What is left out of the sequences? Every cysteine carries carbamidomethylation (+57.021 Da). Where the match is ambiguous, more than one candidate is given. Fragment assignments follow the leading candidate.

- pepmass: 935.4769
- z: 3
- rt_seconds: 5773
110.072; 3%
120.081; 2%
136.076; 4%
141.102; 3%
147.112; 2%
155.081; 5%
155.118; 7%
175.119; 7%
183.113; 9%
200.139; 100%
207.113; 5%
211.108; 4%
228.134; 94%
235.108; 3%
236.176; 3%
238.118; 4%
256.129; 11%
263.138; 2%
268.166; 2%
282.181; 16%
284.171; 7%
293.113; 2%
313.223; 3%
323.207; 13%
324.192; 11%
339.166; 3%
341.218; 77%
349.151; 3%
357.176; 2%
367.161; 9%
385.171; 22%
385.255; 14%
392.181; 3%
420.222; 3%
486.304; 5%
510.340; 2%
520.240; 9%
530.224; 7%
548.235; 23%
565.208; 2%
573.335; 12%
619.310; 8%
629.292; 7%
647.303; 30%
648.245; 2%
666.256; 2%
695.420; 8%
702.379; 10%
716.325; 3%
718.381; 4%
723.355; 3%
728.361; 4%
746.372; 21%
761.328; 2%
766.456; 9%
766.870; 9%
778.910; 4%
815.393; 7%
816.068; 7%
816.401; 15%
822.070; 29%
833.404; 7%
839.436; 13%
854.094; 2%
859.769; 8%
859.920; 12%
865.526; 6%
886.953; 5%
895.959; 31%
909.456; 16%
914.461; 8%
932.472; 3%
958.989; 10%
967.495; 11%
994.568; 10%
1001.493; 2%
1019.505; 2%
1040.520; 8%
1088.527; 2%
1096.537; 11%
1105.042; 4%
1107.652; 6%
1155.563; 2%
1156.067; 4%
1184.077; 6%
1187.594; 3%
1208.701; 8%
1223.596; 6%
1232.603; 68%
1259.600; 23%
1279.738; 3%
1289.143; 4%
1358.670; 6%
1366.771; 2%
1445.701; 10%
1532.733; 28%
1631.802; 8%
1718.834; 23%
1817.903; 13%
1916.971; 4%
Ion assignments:
175.119,y1
385.255,y3
486.304,y4
573.335,y5
702.379,y6
839.436,y7
420.222,y7(2+)
967.495,y8
1096.537,y9
1259.600,y10
1358.670,y11
1445.701,y12
723.355,y12(2+)
1532.733,y13
766.870,y13(2+)
1631.802,y14
816.401,y14(2+)
1718.834,y15
859.920,y15(2+)
1817.903,y16
909.456,y16(2+)
1916.971,y17
958.989,y17(2+)
1040.520,y18(2+)
1105.042,y19(2+)
1155.563,y20(2+)
1184.077,y21(2+)
1232.603,y22(2+)
822.070,y22(3+)
1289.143,y23(2+)
859.769,y23(3+)
228.134,b2
341.218,b3
1223.596,y22-18(2+)
211.108,b2-17
323.207,b3-18
324.192,b3-17
200.139,a2
313.223,a3
155.081,int PG
238.118,int PGT-18
256.129,int PGT
263.138,int YV
268.166,int LPG
293.113,int EY
385.171,int PGTE
392.181,int EYV
520.240,int VYEQ
548.235,int PGTEY
647.303,int PGTEYV
110.072,imm(H)
136.076,imm(Y)
1156.067,y20(2+) iso1
Leading candidate: NLLPGTEYVVSVSSVYEQHESTPLR - 99%
Intensity explained: 75%
From protein: Fibronectin (FN1, P02751)
Protein positions: 1418-1442
Species: Homo sapiens
Observed mass: 2803.409 Da
Order not shown by the fragments: N1-L2, P23-L24

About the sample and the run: Sample origin: Homo sapiens. Sample details: extract: depleted plasma, basic reversed-phase peptide fraction; fraction: 3. For these spectra the fragmentation method was HCD.